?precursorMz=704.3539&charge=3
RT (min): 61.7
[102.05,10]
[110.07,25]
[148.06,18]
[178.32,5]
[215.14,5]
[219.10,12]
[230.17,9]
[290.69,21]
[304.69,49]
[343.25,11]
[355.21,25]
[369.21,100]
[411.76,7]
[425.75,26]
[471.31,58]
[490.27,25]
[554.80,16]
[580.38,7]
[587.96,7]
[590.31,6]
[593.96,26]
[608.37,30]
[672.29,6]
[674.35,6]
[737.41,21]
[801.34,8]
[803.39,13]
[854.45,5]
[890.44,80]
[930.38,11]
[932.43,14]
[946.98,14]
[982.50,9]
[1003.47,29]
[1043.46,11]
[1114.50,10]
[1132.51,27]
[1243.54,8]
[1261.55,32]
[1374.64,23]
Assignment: [TMT6plex]-IQHELEEAEERADIAE
Confidence: possible, 50%
Other possibilities: [TMT6plex]-LQHELEEAEERADIAE, possible, 50%
The sequence fits with Ile and with Leu.
What each peak is for the leading candidate:
[102.05,10] [imm. E]
[110.07,25] [imm. H]
[148.06,18] [y1]
[178.32,5] [?]
[215.14,5] [?]
[219.10,12] [y2]
[230.17,9] [cleaved tag]
[290.69,21] [?]
[304.69,49] [b3++]
[343.25,11] [b1]
[355.21,25] [?]
[369.21,100] [b4++]
[411.76,7] [?]
[425.75,26] [b5++]
[471.31,58] [b2]
[490.27,25] [b6++]
[554.80,16] [b7++]
[580.38,7] [a3]
[587.96,7] [?]
[590.31,6] [b8++]
[593.96,26] [?]
[608.37,30] [b3]
[672.29,6] [?]
[674.35,6] [y6]
[737.41,21] [b4]
[801.34,8] [?]
[803.39,13] [y7]
[854.45,5] [?]
[890.44,80] [b13++]
[930.38,11] [?]
[932.43,14] [y8]
[946.98,14] [b14++]
[982.50,9] [b15++]
[1003.47,29] [y9]
[1043.46,11] [?]
[1114.50,10] [y10-H2O]
[1132.51,27] [y10]
[1243.54,8] [y11-H2O]
[1261.55,32] [y11]
[1374.64,23] [y12]

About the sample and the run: Origin (species): Mus musculus. Experimental condition: strain: C57BL/6J; material: quadriceps muscle; extract: TiO2 phosphopeptide enrichment (acetyl-lysine flow-through); sex: female; mixed groups: young, aged, aged + Corylin, pooled reference. Proteins were cut into peptides with trypsin. Instrument | Orbitrap Fusion Lumos.